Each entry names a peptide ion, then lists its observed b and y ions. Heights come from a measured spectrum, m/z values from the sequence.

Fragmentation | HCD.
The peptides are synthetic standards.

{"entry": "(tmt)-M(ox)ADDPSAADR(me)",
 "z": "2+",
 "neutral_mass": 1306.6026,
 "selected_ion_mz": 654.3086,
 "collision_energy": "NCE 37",
 "masses": [189.135, 304.162, 377.206, 446.236, 563.270, 630.321, 678.297, 745.348, 860.374, 931.412, 1119.483],
 "heights": [400, 10, 30, 20, 40, 1000, 130, 110, 20, 60, 10],
 "ann": ["y1", "y2", "b1", "y4", "b3", "y6", "b4", "y7", "y8", "y9", "b9"]}

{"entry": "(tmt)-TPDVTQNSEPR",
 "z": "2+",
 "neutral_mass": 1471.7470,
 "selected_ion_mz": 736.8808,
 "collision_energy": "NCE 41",
 "masses": [175.119, 272.172, 331.218, 401.214, 488.246, 523.249, 543.298, 602.289, 642.366, 730.348, 743.414, 831.396, 930.464, 985.515, 1045.491, 1072.547, 1142.544, 1201.590],
 "heights": [240, 1000, 430, 20, 50, 20, 390, 50, 160, 50, 90, 80, 300, 50, 50, 30, 280, 30],
 "ann": ["y1", "y2", "b1", "y3", "y4", "y9++", "b3", "y5", "b4", "y6", "b5", "y7", "y8", "b7", "y9", "b8", "y10", "b9"]}

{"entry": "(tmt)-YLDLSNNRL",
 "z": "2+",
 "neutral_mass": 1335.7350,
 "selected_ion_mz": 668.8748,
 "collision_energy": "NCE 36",
 "masses": [132.102, 288.203, 393.234, 402.246, 506.318, 516.289, 603.321, 621.345, 716.405, 734.429, 821.461, 831.432, 935.504, 944.516, 1049.547],
 "heights": [10, 30, 300, 40, 160, 30, 510, 1000, 870, 280, 200, 210, 120, 250, 90],
 "ann": ["y1", "y2", "b1", "y3", "b2", "y4", "y5", "b3", "y6", "b4", "b5", "y7", "b6", "y8", "b7"]}

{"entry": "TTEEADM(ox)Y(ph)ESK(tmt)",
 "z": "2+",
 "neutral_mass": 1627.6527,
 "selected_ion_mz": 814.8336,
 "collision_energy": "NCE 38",
 "masses": [203.103, 332.145, 376.276, 461.188, 463.308, 491.711, 549.225, 592.350, 647.252, 835.380, 982.415, 1097.442, 1168.479],
 "heights": [240, 90, 530, 80, 1000, 90, 30, 640, 50, 510, 100, 90, 80],
 "ann": ["b2", "b3", "y1", "b4", "y2", "y5++", "y6++", "y3", "b6", "y4", "y5", "y6", "y7"]}

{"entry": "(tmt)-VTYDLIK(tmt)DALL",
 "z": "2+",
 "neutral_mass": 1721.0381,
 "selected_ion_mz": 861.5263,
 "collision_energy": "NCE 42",
 "masses": [329.239, 430.286, 565.355, 593.350, 646.405, 703.918, 708.377, 739.437, 788.508, 795.979, 821.461, 901.592, 934.545, 1014.676, 1393.814],
 "heights": [480, 280, 50, 80, 50, 620, 1000, 170, 210, 50, 490, 70, 180, 80, 50],
 "ann": ["b1", "b2", "y8++", "b3", "b7++", "b8++", "b4", "b9++", "y5", "b10++", "b5", "y6", "b6", "y7", "y10"]}

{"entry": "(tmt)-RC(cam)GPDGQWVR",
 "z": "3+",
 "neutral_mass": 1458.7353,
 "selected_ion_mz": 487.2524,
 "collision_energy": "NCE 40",
 "masses": [175.119, 193.639, 273.655, 274.187, 302.165, 350.692, 386.271, 408.205, 436.716, 460.267, 500.745, 588.325, 593.785, 643.319, 645.347, 700.376, 760.374, 857.426, 872.425, 914.448, 1000.483, 1074.479],
 "heights": [1000, 50, 20, 100, 30, 50, 60, 370, 80, 110, 230, 50, 30, 20, 340, 140, 110, 60, 40, 50, 60, 30],
 "ann": ["y1", "b1++", "b2++", "y2", "b3++", "b4++", "b1", "b5++", "b6++", "y3", "b7++", "y4", "b8++", "b9++", "y5", "b4", "y6", "y7", "b6", "y8", "b7", "y9"]}

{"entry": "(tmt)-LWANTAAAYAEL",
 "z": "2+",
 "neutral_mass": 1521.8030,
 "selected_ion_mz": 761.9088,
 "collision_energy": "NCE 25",
 "masses": [132.102, 261.145, 332.182, 343.254, 495.245, 529.334, 566.282, 600.371, 714.414, 815.461, 886.498, 957.536, 1028.573, 1191.636, 1262.673],
 "heights": [26, 132, 105, 39, 79, 26, 26, 53, 66, 92, 197, 382, 1000, 224, 158],
 "ann": ["y1", "y2", "y3", "b1", "y4", "b2", "y5", "b3", "b4", "b5", "b6", "b7", "b8", "b9", "b10"]}

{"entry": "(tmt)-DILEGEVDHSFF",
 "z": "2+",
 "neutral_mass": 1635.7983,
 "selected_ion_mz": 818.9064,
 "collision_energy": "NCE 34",
 "masses": [166.086, 313.155, 345.197, 458.281, 537.246, 571.365, 619.317, 652.273, 662.833, 700.408, 736.367, 751.341, 757.429, 886.472, 937.405, 985.540, 1100.567, 1237.626],
 "heights": [20, 20, 230, 210, 80, 240, 570, 40, 470, 310, 80, 20, 180, 510, 10, 230, 1000, 10],
 "ann": ["y1", "y2", "b1", "b2", "y4", "b3", "b9++", "y5", "b10++", "b4", "b11++", "y6", "b5", "b6", "y8", "b7", "b8", "b9"]}

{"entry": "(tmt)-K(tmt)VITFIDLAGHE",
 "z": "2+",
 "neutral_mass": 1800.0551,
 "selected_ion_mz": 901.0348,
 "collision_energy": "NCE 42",
 "masses": [148.060, 285.119, 342.141, 413.178, 580.894, 587.428, 638.407, 641.289, 686.497, 694.950, 799.581, 900.628, 1047.697, 1160.781, 1275.808, 1388.892, 1459.929],
 "heights": [30, 540, 240, 110, 60, 760, 1000, 20, 300, 60, 220, 210, 120, 80, 330, 40, 30],
 "ann": ["y1", "y2", "y3", "y4", "b6++", "b1", "b7++", "y6", "b2", "b8++", "b3", "b4", "b5", "b6", "b7", "b8", "b9"]}

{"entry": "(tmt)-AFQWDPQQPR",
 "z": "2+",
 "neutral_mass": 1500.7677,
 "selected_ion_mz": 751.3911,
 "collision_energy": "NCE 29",
 "masses": [175.119, 272.172, 301.207, 448.276, 576.334, 625.342, 762.414, 877.441, 926.448, 1054.506, 1102.552, 1201.575, 1230.610, 1327.663],
 "heights": [40, 30, 60, 40, 50, 1000, 30, 880, 20, 30, 20, 40, 40, 20],
 "ann": ["y1", "y2", "b1", "b2", "b3", "y5", "b4", "b5", "y7", "y8", "b7", "y9", "b8", "b9"]}

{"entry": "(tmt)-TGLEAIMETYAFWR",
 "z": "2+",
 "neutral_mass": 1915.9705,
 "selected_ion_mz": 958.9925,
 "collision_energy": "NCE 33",
 "masses": [175.119, 331.218, 361.198, 388.239, 501.323, 508.267, 579.304, 630.366, 701.403, 742.367, 814.487, 843.415, 945.528, 972.457, 1074.570, 1103.498, 1175.618, 1216.582, 1287.619, 1409.718, 1416.662, 1556.787, 1586.767],
 "heights": [870, 590, 220, 520, 650, 90, 430, 1000, 830, 150, 810, 640, 400, 240, 560, 620, 220, 390, 510, 230, 280, 90, 310],
 "ann": ["y1", "b1", "y2", "b2", "b3", "y3", "y4", "b4", "b5", "y5", "b6", "y6", "b7", "y7", "b8", "y8", "b9", "y9", "y10", "b11", "y11", "b12", "y13"]}

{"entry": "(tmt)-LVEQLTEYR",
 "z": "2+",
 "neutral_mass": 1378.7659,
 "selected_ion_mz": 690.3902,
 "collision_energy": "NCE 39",
 "masses": [175.119, 338.182, 343.254, 442.323, 467.225, 568.273, 571.365, 681.357, 699.424, 809.415, 812.508, 913.556, 938.458, 1037.526, 1042.598],
 "heights": [540, 1000, 610, 370, 50, 60, 390, 80, 530, 160, 200, 100, 110, 180, 90],
 "ann": ["y1", "y2", "b1", "b2", "y3", "y4", "b3", "y5", "b4", "y6", "b5", "b6", "y7", "y8", "b7"]}

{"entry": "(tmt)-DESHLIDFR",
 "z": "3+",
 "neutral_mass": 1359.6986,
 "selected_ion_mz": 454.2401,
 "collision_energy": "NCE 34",
 "masses": [175.119, 322.187, 345.197, 349.669, 400.724, 406.211, 437.214, 444.240, 474.240, 520.267, 550.298, 561.272, 663.382, 698.331],
 "heights": [80, 1000, 90, 440, 30, 80, 120, 10, 190, 90, 240, 500, 230, 170],
 "ann": ["y1", "y2", "b1", "b4++", "y6++", "b5++", "y3", "y7++", "b2", "b7++", "y4", "b3", "y5", "b4"]}